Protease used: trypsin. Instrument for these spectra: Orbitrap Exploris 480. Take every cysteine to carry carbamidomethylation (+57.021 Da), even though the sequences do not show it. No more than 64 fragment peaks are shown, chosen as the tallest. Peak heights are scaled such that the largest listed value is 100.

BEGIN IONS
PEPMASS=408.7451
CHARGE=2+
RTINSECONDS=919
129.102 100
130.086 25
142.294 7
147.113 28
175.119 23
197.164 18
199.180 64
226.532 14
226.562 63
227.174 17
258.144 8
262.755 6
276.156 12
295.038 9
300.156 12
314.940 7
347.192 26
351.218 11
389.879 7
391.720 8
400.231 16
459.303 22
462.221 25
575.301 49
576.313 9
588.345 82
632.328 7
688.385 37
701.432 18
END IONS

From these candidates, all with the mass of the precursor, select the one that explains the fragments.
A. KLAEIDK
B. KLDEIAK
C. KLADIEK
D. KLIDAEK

It's D: KLIDAEK.

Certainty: 99%
Ions assigned:
  129.10 y1-H2O
  130.09 y1-NH3
  147.11 y1
  258.14 y2-H2O
  276.16 y2
  300.16 int(IDA)
  347.19 y3
  400.23 p-NH3 2+
  462.22 y4
  575.30 y5
  688.39 y6